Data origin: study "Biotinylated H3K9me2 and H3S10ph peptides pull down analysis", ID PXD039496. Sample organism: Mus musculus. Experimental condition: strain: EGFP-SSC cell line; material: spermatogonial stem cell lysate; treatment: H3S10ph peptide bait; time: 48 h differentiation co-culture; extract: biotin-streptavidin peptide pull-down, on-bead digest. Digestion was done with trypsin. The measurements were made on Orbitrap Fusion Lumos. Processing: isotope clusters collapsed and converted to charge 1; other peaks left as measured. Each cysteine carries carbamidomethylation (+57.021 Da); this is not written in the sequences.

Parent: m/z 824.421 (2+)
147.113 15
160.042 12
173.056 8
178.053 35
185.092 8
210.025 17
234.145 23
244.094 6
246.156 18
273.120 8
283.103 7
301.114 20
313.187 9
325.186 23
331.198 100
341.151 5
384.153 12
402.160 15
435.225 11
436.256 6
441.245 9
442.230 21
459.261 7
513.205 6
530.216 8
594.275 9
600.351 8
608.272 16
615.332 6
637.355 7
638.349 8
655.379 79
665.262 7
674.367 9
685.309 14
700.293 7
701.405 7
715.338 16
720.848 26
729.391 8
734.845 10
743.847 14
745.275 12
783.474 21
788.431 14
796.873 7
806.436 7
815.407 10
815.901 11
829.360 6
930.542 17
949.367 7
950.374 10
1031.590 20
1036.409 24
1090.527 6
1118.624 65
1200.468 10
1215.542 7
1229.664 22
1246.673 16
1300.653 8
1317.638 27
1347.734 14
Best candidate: GDQTQSTFKPVQPSK, 99%
Mods: none
Formula: C71H114N20O25
Theoretical neutral mass: 1646.8264 Da
Matched intensity: 64%
Neutral mass: 1646.827 Da
Residues the ladder does not order: G1-D2
Peak labels: 147.113 is y1 | 173.056 is b2 | 185.092 is int. PS | 234.145 is y2 | 244.094 is int. DQ | 273.120 is a3 | 283.103 is b3-H2O | 301.114 is b3 | 313.187 is y3-H2O | 325.186 is int. PVQ | 331.198 is y3 | 384.153 is b4-H2O | 402.160 is b4 | 441.245 is y4-H2O | 442.230 is y4-NH3 | 459.261 is y4 | 530.216 is b5 | 615.332 is y11-NH3(2+) | 638.349 is y6-NH3 | 655.379 is y6 | 674.367 is y12(2+) | 700.293 is b7-H2O | 729.391 is y13-H2O(2+) | 783.474 is y7 | 815.407 is p-H2O(2+) | 815.901 is p-NH3(2+) | 930.542 is y8 | 1031.590 is y9 | 1090.527 is b10 | 1118.624 is y10 | 1229.664 is y11-NH3 | 1246.673 is y11 | 1317.638 is b12 | 1347.734 is y12